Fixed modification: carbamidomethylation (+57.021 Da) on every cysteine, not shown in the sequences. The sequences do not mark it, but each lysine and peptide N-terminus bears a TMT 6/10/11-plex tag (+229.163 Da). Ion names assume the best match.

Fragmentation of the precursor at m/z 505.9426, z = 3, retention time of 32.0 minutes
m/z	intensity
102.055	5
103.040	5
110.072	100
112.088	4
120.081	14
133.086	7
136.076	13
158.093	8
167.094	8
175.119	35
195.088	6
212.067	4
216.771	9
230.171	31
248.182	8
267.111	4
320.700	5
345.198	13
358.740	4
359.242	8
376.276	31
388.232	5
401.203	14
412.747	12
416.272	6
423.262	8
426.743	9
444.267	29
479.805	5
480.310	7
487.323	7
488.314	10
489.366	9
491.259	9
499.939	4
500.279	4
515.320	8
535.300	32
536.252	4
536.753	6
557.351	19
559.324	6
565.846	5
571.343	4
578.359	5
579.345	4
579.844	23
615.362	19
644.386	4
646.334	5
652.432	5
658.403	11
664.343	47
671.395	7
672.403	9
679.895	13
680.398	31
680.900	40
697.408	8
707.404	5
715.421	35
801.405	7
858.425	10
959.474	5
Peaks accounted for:
175.119  y1 +R
388.232  y3 +NV
535.300  y4 +F
664.343  y5 +E
801.405  y6 +H
401.203  y6++
858.425  y7 +G
959.474  y8 +T
345.198  b1 +D
444.267  b2 +V
557.351  b3 +L
658.403  b4 +T
715.421  b5 +G
426.743  b6++ +H
158.093  y1-NH3
646.334  y5-H2O
697.408  b5-H2O
416.272  a2
499.939  p-H2O+++
167.094  int. GH-CO
195.088  int. GH
267.111  int. HE
102.055  imm. E
110.072  imm. H
112.088  imm. R-NH3
120.081  imm. F
230.171  intact tag
500.279  p-H2O+++ isotope
Call: DVLTGHEFNVR
Reliability: secure
Chemical formula: C64[13C]4H107N18[15N]O20 | Calculated monoisotopic mass: 1514.8044 Da | Mass error: +1.0 ppm | Backbone bonds with an ion: 9 of 10 | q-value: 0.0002 | Protein match: Glycerol-3-phosphate dehydrogenase, mitochondrial (Gpd2, P35571) | Position in protein: 272-282 | Protein's organism: Rattus norvegicus | Measured neutral mass: 1514.806 Da

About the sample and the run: Sample species: Rattus norvegicus. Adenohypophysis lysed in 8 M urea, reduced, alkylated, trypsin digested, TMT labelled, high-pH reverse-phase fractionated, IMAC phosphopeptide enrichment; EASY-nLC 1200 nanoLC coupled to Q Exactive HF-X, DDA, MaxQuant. The sample: material: adenohypophysis; multiplexed conditions: negative control and GnRH (gonadorelin) treated. Digestion was done with trypsin. Fragmentation type: HCD.